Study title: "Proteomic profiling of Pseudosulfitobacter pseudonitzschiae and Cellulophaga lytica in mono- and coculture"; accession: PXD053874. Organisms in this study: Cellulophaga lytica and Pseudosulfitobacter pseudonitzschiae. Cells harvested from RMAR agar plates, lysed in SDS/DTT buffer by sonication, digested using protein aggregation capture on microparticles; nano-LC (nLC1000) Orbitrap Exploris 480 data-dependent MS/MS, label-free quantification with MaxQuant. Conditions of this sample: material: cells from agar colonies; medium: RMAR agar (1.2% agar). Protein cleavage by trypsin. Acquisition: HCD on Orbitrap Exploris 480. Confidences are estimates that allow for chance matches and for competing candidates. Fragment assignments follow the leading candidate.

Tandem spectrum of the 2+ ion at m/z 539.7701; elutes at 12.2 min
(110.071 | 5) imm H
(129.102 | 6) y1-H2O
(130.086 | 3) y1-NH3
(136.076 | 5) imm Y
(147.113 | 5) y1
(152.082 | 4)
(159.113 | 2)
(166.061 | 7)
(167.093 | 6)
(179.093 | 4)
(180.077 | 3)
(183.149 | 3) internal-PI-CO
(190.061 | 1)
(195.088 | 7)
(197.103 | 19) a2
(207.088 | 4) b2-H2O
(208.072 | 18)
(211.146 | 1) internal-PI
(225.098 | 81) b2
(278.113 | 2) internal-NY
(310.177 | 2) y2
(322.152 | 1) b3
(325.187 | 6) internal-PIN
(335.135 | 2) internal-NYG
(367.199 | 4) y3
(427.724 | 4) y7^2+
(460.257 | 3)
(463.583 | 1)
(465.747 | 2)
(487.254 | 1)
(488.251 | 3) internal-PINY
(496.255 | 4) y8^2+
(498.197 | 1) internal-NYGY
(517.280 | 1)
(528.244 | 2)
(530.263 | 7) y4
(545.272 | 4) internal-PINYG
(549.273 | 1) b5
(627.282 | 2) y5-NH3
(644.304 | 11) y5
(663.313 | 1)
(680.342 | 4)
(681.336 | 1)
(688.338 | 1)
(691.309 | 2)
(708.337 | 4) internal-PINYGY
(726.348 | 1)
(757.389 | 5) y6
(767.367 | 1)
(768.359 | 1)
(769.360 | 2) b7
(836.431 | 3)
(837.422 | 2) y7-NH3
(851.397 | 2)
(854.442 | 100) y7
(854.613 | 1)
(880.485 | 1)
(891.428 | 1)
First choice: SHPINYGYK
Match probability: 99%
Could also be: none
Formula: C50H71N13O14; Error: +1.2 ppm; Bonds covered: 8 of 8; Organism: Cellulophaga lytica; Observed mass: 1077.526 Da